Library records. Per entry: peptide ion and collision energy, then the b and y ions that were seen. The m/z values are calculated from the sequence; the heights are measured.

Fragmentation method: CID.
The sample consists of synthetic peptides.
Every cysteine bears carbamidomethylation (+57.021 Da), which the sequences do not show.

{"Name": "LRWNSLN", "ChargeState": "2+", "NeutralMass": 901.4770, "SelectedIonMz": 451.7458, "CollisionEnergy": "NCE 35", "mzs": [133.0608, 246.1448, 270.1924, 329.1770, 333.1768, 385.7190, 395.2037, 456.2718, 570.3147, 633.2991, 657.3467, 770.4308, 789.4002], "intensities": [191, 122, 126, 56, 38, 309, 163, 12, 89, 41, 122, 999, 22], "ann": ["y1", "y2", "b2", "b5++", "y3", "b6++", "y6++", "b3", "b4", "y5", "b5", "b6", "y6"]}

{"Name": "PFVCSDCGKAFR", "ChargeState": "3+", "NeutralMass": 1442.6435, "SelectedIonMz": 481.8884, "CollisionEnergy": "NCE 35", "mzs": [175.1190, 197.1159, 245.1284, 261.1634, 289.6741, 322.1874, 344.1969, 369.6894, 393.2245, 427.2029, 504.2275, 521.3195, 526.2204, 550.7343, 578.3409, 591.2595, 600.2684, 635.2732, 673.8026, 706.2865, 738.3716, 853.3985, 866.3171, 923.3386, 940.4305], "intensities": [120, 28, 281, 76, 67, 125, 195, 503, 137, 69, 58, 62, 43, 365, 95, 91, 999, 53, 583, 150, 128, 21, 59, 18, 65], "ann": ["y1", "y3++", "b2", "y4++", "y5++", "y2", "b3", "y6++", "y3", "y7++", "b4", "y4", "b9++", "y9++", "y5", "b5", "y10++", "b11++", "y11++", "b6", "y6", "y7", "b7", "b8", "y8"]}

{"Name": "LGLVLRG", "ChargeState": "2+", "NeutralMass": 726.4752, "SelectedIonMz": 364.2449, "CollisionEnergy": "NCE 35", "mzs": [171.1128, 222.6501, 232.1404, 279.1921, 284.1969, 307.7029, 326.7289, 345.2245, 383.2653, 444.2929, 496.3493, 557.3770, 614.3984, 652.4504], "intensities": [345, 3, 110, 367, 535, 14, 293, 963, 359, 999, 54, 762, 461, 2], "ann": ["b2", "y4++", "y2", "y5++", "b3", "y6++", "b6++", "y3", "b4", "y4", "b5", "y5", "y6", "b6"]}

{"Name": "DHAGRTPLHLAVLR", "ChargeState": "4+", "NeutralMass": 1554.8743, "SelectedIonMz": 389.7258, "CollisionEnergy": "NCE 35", "mzs": [127.0502, 144.6051, 162.5688, 175.1190, 191.0795, 194.1394, 213.4384, 229.6579, 253.0931, 269.1300, 283.4839, 286.2000, 288.2030, 306.8676, 324.1302, 329.1703, 340.5502, 354.7294, 366.8650, 368.1803, 381.1517, 387.2714, 390.5440, 392.5839, 411.5911, 424.7223, 458.3085, 461.2615, 480.9564, 493.2518, 510.3217, 537.2528, 549.7938, 571.3926, 585.3123, 588.3722, 616.8829, 634.8466, 638.3005, 652.4015, 691.3886, 708.4515, 720.9310, 735.3533, 821.5356, 848.4373, 918.5883], "intensities": [1, 2, 1, 297, 2, 6, 30, 17, 313, 33, 6, 204, 147, 13, 75, 364, 25, 106, 421, 46, 697, 4, 1, 3, 233, 321, 999, 113, 51, 22, 55, 18, 76, 262, 59, 1, 2, 18, 8, 4, 1, 9, 1, 3, 2, 97, 1], "ann": ["b2++", "y2++", "b3++", "y1", "b4++", "y3++", "b6+++", "y4++", "b2", "b5++", "b8+++", "y5++", "y2", "y8+++", "b3", "b9+++", "y9+++", "y6++", "b10+++", "b7++", "b4", "y3", "b11+++", "y10+++", "y11+++", "b8++", "y4", "b13+++", "y13+++", "b9++", "y9++", "b5", "b10++", "y5", "b11++", "y10++", "y11++", "b12++", "b6", "y12++", "b13++", "y6", "y13++", "b7", "y7", "b8", "y8"]}

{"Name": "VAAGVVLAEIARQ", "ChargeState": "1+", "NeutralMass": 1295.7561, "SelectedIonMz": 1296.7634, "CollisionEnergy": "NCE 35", "mzs": [374.2146, 398.2398, 487.2987, 497.3082, 610.3923, 616.3413, 681.4294, 687.3784, 800.4625, 810.4720, 899.5309, 923.5560, 994.5931, 998.5993, 1055.6207, 1126.6578, 1150.6942, 1197.6949], "intensities": [7, 38, 172, 34, 64, 25, 67, 44, 44, 200, 37, 100, 49, 40, 74, 103, 999, 18], "ann": ["y3", "b5", "y4", "b6", "b7", "y5", "b8", "y6", "y7", "b9", "y8", "b10", "b11", "y9", "y10", "y11", "b12", "y12"]}

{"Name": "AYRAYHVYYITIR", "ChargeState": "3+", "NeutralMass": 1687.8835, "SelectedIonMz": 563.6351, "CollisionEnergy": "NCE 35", "mzs": [175.1190, 195.1290, 235.1077, 288.2030, 313.1583, 333.2027, 381.6877, 389.2507, 391.2088, 414.7343, 431.2219, 462.2459, 464.2686, 502.3347, 512.7536, 532.7980, 594.2853, 614.3297, 625.3093, 649.8482, 650.8273, 665.3981, 701.3511, 727.8988, 757.8932, 762.3682, 809.4304, 828.4614, 861.4366, 927.5298, 1024.4999, 1064.5887, 1187.5632, 1227.6521, 1300.6473, 1401.6949], "intensities": [24, 1, 58, 19, 3, 7, 773, 135, 19, 20, 706, 9, 45, 318, 570, 55, 239, 5, 88, 7, 41, 766, 37, 11, 7, 501, 4, 999, 68, 166, 8, 2, 3, 1, 1, 1], "ann": ["y1", "y3++", "b2", "y2", "b5++", "y5++", "b6++", "y3", "b3", "y6++", "b7++", "b4", "y7++", "y4", "b8++", "y8++", "b9++", "y9++", "b5", "y10++", "b10++", "y5", "b11++", "y11++", "b12++", "b6", "y12++", "y6", "b7", "y7", "b8", "y8", "b9", "y9", "b10", "b11"]}

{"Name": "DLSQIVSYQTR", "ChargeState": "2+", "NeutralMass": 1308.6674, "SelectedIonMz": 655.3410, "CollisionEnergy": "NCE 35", "mzs": [229.1183, 276.1666, 316.1503, 327.6639, 377.1981, 404.2252, 433.7402, 444.2089, 497.7694, 541.2855, 557.2930, 567.2885, 597.8275, 743.3934, 753.3890, 866.4730, 906.4567, 994.5316, 1034.5153, 1081.5636, 1135.5630, 1194.6477], "intensities": [74, 135, 47, 27, 92, 343, 26, 115, 101, 478, 614, 617, 200, 417, 999, 454, 230, 92, 102, 113, 68, 18], "ann": ["b2", "y2", "b3", "y5++", "y6++", "y3", "y7++", "b4", "y8++", "y9++", "b5", "y4", "y10++", "b7", "y6", "y7", "b8", "y8", "b9", "y9", "b10", "y10"]}

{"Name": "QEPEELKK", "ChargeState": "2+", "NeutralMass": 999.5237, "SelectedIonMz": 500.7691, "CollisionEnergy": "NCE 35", "mzs": [147.1128, 258.1085, 259.1708, 275.2078, 355.1612, 372.2185, 388.2918, 436.7398, 484.2038, 517.3344, 613.2464, 646.3770, 726.3304, 743.4298, 854.4254, 872.4724], "intensities": [78, 326, 52, 96, 98, 383, 195, 261, 321, 51, 91, 44, 121, 999, 108, 88], "ann": ["y1", "b2", "y4++", "y2", "b3", "y6++", "y3", "y7++", "b4", "y4", "b5", "y5", "b6", "y6", "b7", "y7"]}